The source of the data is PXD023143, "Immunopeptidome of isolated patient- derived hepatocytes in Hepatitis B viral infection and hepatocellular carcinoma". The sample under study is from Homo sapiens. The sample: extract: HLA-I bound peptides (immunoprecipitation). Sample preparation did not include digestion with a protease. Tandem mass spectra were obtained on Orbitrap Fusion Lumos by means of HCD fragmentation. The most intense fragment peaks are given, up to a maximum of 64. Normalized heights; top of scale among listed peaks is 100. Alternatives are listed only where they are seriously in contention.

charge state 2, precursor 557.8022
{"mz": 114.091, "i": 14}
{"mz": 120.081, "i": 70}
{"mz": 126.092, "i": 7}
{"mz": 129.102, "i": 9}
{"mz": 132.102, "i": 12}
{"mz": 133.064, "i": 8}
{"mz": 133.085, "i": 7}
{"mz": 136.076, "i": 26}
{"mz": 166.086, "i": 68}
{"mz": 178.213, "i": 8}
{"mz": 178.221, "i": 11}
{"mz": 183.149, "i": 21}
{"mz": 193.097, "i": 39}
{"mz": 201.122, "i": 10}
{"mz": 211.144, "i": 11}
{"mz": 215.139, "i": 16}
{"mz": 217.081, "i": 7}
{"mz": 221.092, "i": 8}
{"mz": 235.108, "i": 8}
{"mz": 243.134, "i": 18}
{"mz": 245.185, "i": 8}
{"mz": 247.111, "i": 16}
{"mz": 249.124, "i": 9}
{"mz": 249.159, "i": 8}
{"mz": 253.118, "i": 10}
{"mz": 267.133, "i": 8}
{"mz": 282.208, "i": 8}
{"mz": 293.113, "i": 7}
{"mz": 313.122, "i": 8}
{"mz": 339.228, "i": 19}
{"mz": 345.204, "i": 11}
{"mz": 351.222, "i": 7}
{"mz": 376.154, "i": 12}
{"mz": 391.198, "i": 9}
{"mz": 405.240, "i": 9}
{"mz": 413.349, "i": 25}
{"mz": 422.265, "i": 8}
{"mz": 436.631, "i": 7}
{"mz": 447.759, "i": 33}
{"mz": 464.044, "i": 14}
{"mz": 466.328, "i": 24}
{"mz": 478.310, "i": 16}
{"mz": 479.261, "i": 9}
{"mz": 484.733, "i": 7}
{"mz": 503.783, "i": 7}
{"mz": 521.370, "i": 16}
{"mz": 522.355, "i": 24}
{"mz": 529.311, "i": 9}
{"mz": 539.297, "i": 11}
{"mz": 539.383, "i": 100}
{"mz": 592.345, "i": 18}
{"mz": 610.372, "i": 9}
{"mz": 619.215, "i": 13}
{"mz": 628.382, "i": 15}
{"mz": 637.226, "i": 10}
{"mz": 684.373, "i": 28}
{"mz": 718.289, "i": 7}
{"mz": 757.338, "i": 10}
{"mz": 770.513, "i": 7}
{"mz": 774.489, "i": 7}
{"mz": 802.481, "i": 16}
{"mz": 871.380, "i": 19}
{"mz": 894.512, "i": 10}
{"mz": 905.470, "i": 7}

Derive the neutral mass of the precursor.
(m/z − 1.00728) × 2 = 1113.590 Da.

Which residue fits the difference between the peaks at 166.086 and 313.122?
The interval measures 147.036 and matches methionine (M) with oxidation, residue mass 147.035.

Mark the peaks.
120.08 [imm F], 166.09 [y1], 215.14 [a2], 243.13 [b2], 249.12 [y2-CH4SO], 313.12 [y2], 345.20 [b6(2+)], 479.26 [b4], 592.35 [b5], 774.49 [a7], 802.48 [b7]

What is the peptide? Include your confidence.
1. LEHVLPLM[+15.9949]F | very strong, 99%

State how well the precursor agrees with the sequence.
Compared with the calculated m/z (557.8019), the error amounts to +0.5 ppm.

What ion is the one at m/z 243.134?
m/z 243.134, ion b2, the first 2 residues (LE), charge 1+.

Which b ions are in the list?
b2, b4, b5, b6 and b7.